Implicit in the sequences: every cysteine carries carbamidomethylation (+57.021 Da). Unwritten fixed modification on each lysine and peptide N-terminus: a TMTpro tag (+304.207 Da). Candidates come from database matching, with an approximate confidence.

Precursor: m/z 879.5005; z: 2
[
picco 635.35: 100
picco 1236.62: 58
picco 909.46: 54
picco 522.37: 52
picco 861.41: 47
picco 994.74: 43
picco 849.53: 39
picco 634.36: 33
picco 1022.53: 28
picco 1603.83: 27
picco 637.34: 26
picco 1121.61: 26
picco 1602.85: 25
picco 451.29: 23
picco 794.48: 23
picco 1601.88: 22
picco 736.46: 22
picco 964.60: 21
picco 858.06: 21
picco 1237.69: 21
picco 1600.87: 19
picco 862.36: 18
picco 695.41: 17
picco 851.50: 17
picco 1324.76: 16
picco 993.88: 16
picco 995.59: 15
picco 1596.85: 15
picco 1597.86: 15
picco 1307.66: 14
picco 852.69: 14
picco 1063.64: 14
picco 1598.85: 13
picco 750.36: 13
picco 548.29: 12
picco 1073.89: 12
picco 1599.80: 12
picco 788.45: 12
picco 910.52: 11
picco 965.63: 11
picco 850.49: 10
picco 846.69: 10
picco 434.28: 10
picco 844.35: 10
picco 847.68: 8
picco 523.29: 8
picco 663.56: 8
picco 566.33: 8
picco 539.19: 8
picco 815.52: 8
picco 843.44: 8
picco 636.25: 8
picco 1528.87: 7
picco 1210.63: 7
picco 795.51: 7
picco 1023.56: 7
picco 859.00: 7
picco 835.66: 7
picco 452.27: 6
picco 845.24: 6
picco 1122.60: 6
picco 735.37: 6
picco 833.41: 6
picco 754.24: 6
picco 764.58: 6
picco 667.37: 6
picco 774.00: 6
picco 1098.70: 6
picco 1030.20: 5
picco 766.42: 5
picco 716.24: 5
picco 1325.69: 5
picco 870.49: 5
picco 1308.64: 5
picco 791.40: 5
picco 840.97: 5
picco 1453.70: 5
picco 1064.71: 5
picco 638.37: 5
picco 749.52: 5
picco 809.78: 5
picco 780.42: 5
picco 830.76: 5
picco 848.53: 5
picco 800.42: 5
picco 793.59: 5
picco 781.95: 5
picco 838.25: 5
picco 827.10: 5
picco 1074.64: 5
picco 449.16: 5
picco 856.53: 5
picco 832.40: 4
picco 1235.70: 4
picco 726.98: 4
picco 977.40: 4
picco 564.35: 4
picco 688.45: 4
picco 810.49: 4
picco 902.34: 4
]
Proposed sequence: ENFVDIVDAK
Certainty: high, 99%
Precursor mass error: +0.5 ppm; Intensity explained: 43%; Backbone bonds with an ion: 9 of 9; Measured neutral mass: 1756.986 Da; Order not fixed by the main ion series: none
Fragment matches:
ion	m/z
b8	1236.62
b5	909.46
y2	522.37
y5	849.53
b6	1022.53
y3	637.34
b7	1121.61
y1	451.29
b4	794.48
y4	736.46
y6	964.60
b8 iso1	1237.69
b3	695.41
y9	1324.76
b9	1307.66
y7	1063.64
b2	548.29
b5 iso1	910.52
y6 iso1	965.63
y5 iso1	850.49
b1	434.28
y2 iso1	523.29
y8	1210.63
b4 iso1	795.51
b6 iso1	1023.56
y1 iso1	452.27
b7 iso1	1122.60
a3	667.37
a4	766.42
y9 iso1	1325.69
prec-H2O++	870.49
b9 iso1	1308.64
y7 iso1	1064.71
y3 iso1	638.37

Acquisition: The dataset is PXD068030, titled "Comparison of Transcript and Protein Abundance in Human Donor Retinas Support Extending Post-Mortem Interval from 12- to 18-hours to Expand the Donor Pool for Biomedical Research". This sample is of Homo sapiens origin. Conditions of this sample: material: retina (macular punch inferior to fovea); mixed in multiplex: post-mortem interval 12 h and 18 h, 7 donors; fraction: high pH fraction 23% acetonitrile. The peptides come from proteins digested with trypsin. Instrument: Orbitrap Eclipse (fragmentation by CID). Fragment masses are of low resolution, good to about 0.5 m/z.